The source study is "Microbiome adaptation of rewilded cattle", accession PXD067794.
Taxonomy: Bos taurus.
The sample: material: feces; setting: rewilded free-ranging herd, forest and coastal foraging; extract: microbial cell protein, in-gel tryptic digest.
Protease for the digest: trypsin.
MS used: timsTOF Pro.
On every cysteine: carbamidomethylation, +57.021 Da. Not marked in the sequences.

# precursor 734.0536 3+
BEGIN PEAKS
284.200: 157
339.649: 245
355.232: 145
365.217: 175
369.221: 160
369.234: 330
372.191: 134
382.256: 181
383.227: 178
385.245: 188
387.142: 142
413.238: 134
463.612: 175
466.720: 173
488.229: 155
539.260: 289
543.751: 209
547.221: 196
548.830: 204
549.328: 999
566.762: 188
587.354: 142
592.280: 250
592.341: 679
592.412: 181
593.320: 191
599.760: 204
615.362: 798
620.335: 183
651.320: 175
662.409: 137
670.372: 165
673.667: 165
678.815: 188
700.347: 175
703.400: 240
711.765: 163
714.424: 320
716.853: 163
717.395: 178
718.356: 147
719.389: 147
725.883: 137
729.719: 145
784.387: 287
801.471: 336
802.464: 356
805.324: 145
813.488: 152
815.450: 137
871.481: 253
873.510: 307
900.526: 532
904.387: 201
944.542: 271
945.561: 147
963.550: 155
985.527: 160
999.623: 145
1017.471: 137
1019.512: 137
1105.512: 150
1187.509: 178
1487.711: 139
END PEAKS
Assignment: ATSESEAEVLSPVVSVFVPPR
Confidence: fairly confident
Mods: none
Molecular formula: C98H158N24O33
Theoretical neutral mass: 2199.1423 Da
Mass error: -1.5 ppm
Intensity explained: 28%
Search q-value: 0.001
Order taken from the database: A1-E8, P12-V13, F17-V18, P19-R21
Ions assigned:
BEGIN PEAKS
284.200: 157 (?)
339.649: 245 (?)
355.232: 145 (?)
365.217: 175 (?)
369.221: 160 (y3)
369.234: 330 (?)
372.191: 134 (?)
382.256: 181 (?)
383.227: 178 (int SPVV)
385.245: 188 (int VVSV)
387.142: 142 (?)
413.238: 134 (int AEVL)
463.612: 175 (?)
466.720: 173 (?)
488.229: 155 (?)
539.260: 289 (?)
543.751: 209 (?)
547.221: 196 (?)
548.830: 204 (y10^2+)
549.328: 999 (?)
566.762: 188 (?)
587.354: 142 (?)
592.280: 250 (?)
592.341: 679 (y11^2+)
592.412: 181 (?)
593.320: 191 (?)
599.760: 204 (?)
615.362: 798 (y5)
620.335: 183 (?)
651.320: 175 (?)
662.409: 137 (?)
670.372: 165 (?)
673.667: 165 (?)
678.815: 188 (?)
700.347: 175 (?)
703.400: 240 (?)
711.765: 163 (?)
714.424: 320 (y6)
716.853: 163 (?)
717.395: 178 (?)
718.356: 147 (?)
719.389: 147 (?)
725.883: 137 (?)
729.719: 145 (?)
784.387: 287 (?)
801.471: 336 (y7)
802.464: 356 (?)
805.324: 145 (b8)
813.488: 152 (?)
815.450: 137 (?)
871.481: 253 (?)
873.510: 307 (?)
900.526: 532 (y8)
904.387: 201 (b9)
944.542: 271 (?)
945.561: 147 (?)
963.550: 155 (?)
985.527: 160 (?)
999.623: 145 (?)
1017.471: 137 (b10)
1019.512: 137 (?)
1105.512: 150 (?)
1187.509: 178 (?)
1487.711: 139 (?)
END PEAKS